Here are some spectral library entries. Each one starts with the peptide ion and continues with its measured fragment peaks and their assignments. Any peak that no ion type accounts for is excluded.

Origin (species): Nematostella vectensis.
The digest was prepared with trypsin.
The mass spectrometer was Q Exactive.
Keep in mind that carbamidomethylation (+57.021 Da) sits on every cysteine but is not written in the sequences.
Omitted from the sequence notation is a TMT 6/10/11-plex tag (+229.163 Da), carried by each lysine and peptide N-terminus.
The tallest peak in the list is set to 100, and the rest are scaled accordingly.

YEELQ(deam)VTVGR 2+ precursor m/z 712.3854
102.055 14 immonium E
112.087 12 immonium R-NH3
136.075 26 immonium Y
157.108 5 y1-H2O
158.092 16 y1-NH3
175.118 58 y1
215.113 11 y2-NH3
230.169 100 intact tag
232.140 11 y2
365.238 11 a1
393.233 11 b1
522.275 9 b2
531.324 21 y5
651.316 23 b3
703.382 13 precursor-H2O++
764.398 17 b4
773.445 15 y7
893.441 37 b5
902.493 12 y8
992.509 25 b6
1031.533 14 y9
1075.545 12 b7-H2O
1093.551 14 b7
Posterior probability: 99%

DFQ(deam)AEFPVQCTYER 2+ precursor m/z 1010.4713
101.071 10 immonium Q
112.087 12 immonium R-NH3
120.081 24 immonium F
136.075 17 immonium Y
158.092 13 y1-NH3
169.133 12 int. PV-CO
175.119 91 y1
197.128 9 int. PV
230.170 88 intact tag
289.095 15 int. QC
317.202 8 a1
325.186 20 int. PVQ
345.196 97 b1
464.270 24 a2
467.224 8 y3
492.265 31 b2
568.271 12 y4
593.312 18 a3
621.306 61 b3
664.348 9 a4
692.343 32 b4
728.303 12 y5
793.391 21 a5
821.387 100 b5
856.361 12 y6
940.458 22 a6
968.454 78 b6
1035.456 12 y8-NH3
1052.481 72 y8
1164.577 19 b8
1199.551 50 y9
1292.637 10 b9
1328.589 27 y10
1399.627 53 y11
1528.671 22 y12
1675.741 52 y13
Posterior probability: 99%

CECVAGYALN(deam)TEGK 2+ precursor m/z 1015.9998
136.075 7 immonium Y
230.170 95 intact tag
362.205 14 a1
376.275 18 y1
390.200 24 b1
433.296 46 y2
491.248 12 a2
519.242 21 b2
562.339 19 y3
651.278 14 a3
663.386 100 y4
679.272 41 b3
750.346 17 a4
778.338 33 b4
778.411 45 y5
821.383 3 a5
849.377 25 b5
891.496 11 y6
906.398 24 b6
962.534 11 y7
1041.469 11 a7
1069.462 24 b7
1125.599 4 y8
1140.498 23 b8
1182.618 11 y9
1368.609 20 b10
Posterior probability: 99%